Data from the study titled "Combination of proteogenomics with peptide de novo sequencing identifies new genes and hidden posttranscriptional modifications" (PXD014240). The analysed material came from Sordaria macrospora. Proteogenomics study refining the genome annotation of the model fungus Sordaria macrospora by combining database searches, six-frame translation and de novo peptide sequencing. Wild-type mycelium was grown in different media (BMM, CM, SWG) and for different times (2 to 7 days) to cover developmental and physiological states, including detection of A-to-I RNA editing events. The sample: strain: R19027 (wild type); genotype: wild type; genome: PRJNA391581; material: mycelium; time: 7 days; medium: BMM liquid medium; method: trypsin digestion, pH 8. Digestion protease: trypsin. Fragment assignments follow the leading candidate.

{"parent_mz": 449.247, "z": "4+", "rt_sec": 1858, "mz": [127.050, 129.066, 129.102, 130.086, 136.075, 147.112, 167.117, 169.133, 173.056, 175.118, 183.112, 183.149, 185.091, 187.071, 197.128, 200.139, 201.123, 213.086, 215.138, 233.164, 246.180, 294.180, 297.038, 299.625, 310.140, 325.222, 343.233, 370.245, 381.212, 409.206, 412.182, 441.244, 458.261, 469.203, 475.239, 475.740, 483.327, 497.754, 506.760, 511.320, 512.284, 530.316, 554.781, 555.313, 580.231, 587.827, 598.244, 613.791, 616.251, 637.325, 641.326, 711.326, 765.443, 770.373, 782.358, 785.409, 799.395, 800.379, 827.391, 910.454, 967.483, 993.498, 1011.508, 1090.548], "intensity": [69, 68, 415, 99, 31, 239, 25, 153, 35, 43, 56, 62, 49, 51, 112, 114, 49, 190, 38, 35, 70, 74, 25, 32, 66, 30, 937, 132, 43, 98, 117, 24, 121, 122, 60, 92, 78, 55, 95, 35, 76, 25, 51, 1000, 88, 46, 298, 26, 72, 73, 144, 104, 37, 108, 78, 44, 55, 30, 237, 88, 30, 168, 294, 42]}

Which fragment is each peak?
147.11 y1, 246.18 y2, 343.23 y3, 458.26 y4, 555.31 y5, 765.44 y7, 187.07 b2, 616.25 b6, 800.38 b8, 129.10 y1-H2O, 130.09 y1-NH3, 325.22 y3-H2O, 412.18 b4-H2O, 469.20 b5-H2O, 598.24 b6-H2O, 299.63 b6-H2O^2, 711.33 b7-H2O, 782.36 b8-H2O, 910.45 b9-H2O, 1011.51 b10-H2O, 554.78 b11-H2O^2, 169.13 internal PV-CO, 173.06 internal DG, 185.09 internal PD-CO, 197.13 internal PV, 200.14 internal AK, 213.09 internal PD, 310.14 internal PDP, 409.21 internal PDPV

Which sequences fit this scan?
EGKDGEIAKTPLPDPVK, 99%

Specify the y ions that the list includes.
y1, y2, y3, y4, y5 and y7.

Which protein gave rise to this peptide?
uS12 prolyl 3,4-dihydroxylase (SMACR_00456, A0A8S8ZSL8), residues 205 to 221.

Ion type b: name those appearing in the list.
b2, b6 and b8.